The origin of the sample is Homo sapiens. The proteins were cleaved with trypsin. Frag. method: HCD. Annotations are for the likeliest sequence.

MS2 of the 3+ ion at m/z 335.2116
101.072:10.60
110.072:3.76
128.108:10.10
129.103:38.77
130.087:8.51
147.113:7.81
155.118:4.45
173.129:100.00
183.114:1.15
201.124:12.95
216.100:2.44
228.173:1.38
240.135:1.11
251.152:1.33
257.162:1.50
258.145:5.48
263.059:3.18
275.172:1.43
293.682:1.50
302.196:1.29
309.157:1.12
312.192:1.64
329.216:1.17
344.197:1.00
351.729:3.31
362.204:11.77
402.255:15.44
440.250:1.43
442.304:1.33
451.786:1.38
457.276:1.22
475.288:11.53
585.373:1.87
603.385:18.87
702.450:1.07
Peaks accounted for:
  147.113 y(1) +K
  275.172 y(2) +Q
  362.204 y(3) +S
  475.288 y(4) +I
  603.385 y(5) +K
  302.196 y(5)²⁺
  702.450 y(6) +V
  351.729 y(6)²⁺
  402.255 y(7)²⁺ +T
  451.786 y(8)²⁺ +V
  201.124 b(2) +TV
  129.103 y(1)-H2O
  130.087 y(1)-NH3
  257.162 y(2)-H2O
  258.145 y(2)-NH3
  344.197 y(3)-H2O
  457.276 y(4)-H2O
  585.373 y(5)-H2O
  293.682 y(5)-NH3²⁺
  183.114 b(2)-H2O
  173.129 a(2)
  216.100 SQ internal
  228.173 VK internal
  329.216 TVK internal
  442.304 TVKI internal
  101.072 immonium Q
Top hit: TVTVKISQK (very high, 99%)
Molecular formula: C44H82N12O14 | Calculated mass: 1002.6073 Da | Error: +5.6 ppm | Matched intensity: 90% | Protein: Aldehyde dehydrogenase 1A1 (ALDH1A1, P00352) | Position in protein: 491-499 | Taxon: Homo sapiens | Neutral mass: 1002.613 Da